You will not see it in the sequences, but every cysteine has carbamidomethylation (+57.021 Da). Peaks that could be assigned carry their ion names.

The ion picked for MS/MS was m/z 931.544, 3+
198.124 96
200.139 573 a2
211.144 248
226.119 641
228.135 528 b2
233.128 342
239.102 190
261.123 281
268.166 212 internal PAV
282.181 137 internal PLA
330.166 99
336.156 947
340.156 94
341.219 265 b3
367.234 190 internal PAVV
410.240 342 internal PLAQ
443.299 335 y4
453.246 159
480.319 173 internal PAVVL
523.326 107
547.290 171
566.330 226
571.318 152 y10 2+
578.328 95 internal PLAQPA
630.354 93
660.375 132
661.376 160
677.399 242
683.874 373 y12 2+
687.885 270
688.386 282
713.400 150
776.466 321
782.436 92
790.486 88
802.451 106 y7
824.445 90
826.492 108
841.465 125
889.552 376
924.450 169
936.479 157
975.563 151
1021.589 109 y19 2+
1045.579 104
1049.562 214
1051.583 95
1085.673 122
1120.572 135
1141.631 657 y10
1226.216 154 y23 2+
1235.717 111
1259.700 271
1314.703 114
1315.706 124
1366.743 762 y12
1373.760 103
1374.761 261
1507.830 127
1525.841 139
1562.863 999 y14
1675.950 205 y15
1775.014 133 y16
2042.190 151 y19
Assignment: NILPLAQPAVVLPVPQPEIMEVPKAK with an M+1 precursor
Estimated confidence: 90%
Other candidates: -
Modified residues: none | Theoretical neutral mass: 2790.6081 Da | Backbone bonds with an ion: 10 of 25

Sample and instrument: The sample is from Homo sapiens. Precursors were fragmented using HCD.